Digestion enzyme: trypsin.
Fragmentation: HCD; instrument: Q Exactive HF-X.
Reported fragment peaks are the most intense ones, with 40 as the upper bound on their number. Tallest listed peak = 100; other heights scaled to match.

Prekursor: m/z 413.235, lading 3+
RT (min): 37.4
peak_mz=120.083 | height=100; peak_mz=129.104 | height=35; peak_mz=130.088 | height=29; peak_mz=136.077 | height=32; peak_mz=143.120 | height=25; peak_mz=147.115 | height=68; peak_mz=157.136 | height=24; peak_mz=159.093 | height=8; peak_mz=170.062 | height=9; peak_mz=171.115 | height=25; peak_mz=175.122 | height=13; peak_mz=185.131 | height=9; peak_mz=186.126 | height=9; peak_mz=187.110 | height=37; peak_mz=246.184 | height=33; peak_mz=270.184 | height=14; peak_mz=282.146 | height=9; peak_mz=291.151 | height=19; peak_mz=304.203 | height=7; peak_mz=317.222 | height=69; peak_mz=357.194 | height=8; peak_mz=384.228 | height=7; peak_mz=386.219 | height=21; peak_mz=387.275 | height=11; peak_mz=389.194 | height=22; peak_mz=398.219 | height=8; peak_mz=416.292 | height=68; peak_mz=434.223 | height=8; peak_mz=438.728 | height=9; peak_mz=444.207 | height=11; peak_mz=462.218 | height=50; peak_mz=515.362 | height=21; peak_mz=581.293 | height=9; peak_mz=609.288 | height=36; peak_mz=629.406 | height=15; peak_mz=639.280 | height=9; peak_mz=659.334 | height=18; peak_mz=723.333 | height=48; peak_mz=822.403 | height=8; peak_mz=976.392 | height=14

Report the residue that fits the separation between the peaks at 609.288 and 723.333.
A residue mass of 114.043, that of asparagine (N), matches the observed gap of 114.045.

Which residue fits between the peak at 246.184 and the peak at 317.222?
The gap amounts to 71.038; the matching residue is alanine (A) at residue mass 71.037.

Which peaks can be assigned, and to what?
imm F: 120.083
y1-H2O: 129.104
y1-NH3: 130.088
internal-VA-CO: 143.120
y1: 147.115
internal-VA: 171.115
y2: 246.184
internal-VVA: 270.184
y3: 317.222
internal-NVVA: 384.228
b4-CH4SO: 398.219
y4: 416.292
a4: 434.223
b4-H2O: 444.207
b4: 462.218
y5: 515.362
a5: 581.293
b5: 609.288
y6: 629.406
b6-CH4SO: 659.334
b6: 723.333
b7: 822.403

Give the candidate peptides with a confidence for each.
1) M[Oxidation]RGTFNVVAVK [near certain, 99%]

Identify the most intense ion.
You are looking at imm F at m/z 120.083, which corresponds to the immonium ion of phenylalanine.